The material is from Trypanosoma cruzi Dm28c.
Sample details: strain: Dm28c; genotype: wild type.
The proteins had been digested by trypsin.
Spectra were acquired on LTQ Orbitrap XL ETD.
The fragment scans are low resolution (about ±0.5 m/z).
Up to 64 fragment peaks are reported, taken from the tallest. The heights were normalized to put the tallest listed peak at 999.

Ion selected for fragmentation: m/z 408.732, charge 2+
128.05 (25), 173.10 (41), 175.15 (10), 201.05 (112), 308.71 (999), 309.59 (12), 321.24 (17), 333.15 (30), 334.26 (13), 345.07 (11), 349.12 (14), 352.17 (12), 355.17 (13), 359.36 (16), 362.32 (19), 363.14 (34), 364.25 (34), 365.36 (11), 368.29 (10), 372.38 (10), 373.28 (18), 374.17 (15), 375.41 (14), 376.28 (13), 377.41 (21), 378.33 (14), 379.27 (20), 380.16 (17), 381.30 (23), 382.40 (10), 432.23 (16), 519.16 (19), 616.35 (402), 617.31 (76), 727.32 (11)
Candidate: VTPSVASR
How sure: almost certain, 99%
Modifications: none; Elemental formula: C34H61N11O12; Calculated monoisotopic mass: 815.4501 Da; Intensity explained: 78%; Cleavages seen: 2 of 7
Peak annotations:
y3 +ASR 333.15
y6 +PSV 616.35
y6^2 308.71
b2 +VT 201.05
a2 173.10
y6+i 617.31